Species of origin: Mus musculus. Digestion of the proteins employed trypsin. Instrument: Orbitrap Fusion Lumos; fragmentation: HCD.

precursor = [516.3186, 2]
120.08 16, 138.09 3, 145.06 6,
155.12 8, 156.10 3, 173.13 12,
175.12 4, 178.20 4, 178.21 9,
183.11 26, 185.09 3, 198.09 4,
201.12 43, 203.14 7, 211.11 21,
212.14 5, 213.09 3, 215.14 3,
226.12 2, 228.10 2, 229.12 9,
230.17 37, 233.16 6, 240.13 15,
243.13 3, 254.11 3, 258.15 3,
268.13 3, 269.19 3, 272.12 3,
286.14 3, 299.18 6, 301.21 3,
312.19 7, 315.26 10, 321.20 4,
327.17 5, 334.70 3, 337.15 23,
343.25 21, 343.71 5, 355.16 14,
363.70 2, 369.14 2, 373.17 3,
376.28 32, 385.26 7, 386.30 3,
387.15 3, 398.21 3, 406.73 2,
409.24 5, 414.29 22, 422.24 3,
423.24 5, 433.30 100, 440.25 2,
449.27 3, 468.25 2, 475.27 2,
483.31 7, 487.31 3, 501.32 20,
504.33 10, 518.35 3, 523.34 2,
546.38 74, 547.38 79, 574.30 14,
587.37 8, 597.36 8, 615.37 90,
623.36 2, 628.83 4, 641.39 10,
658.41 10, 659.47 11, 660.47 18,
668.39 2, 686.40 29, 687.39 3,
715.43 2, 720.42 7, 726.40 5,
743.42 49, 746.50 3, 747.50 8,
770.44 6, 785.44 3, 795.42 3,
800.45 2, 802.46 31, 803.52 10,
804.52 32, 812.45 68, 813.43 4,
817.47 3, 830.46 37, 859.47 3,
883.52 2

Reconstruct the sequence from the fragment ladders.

The neutral mass calculated from the precursor m/z 516.3186 and charge 2+ is 1030.623 Da.

y ions: C-terminus first, starting mass water plus a proton (19.018):
y1 376.28: +357.26 = K(+229.16)
y2 433.30: +57.02 = G
y3 546.38: +113.08 = L/I
y4 659.47: +113.09 = L/I
y5 746.50: +87.03 = S
y6 803.52: +57.02 = G
Final y -> MH+: 228.11 = a mass that would fit D + L/I, or E + V, or M + P

b series read N-terminus first; origin at a proton (1.007):
b2 229.12: +228.11 = a mass that would fit D + L/I, or E + V, or M + P
b3 286.14: +57.02 = G
b4 373.17: +87.03 = S

Result: (228.11 Da)GSLLGK[TMT6plex], incomplete where a mass is shown. L stands for leucine or isoleucine, which have the same mass.

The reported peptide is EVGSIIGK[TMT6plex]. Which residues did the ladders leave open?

228.11: EV, 228.111 by calculation
Peptide mass: 1030.623 Da (calculated).

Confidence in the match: 0.99
Identified fragments:
| m/z | ion |
|---|---|
| 376.28 | y1 |
| 433.30 | y2 |
| 546.38 | y3 |
| 659.47 | y4 |
| 746.50 | y5 |
| 803.52 | y6 |
| 229.12 | b2 |
| 286.14 | b3 |
| 373.17 | b4 |
| 211.11 | b2-H2O |
| 268.13 | b3-H2O |
| 355.16 | b4-H2O |
| 468.25 | b5-H2O |
| 201.12 | a2 |
| 258.15 | a3 |
| 230.17 | intact tag |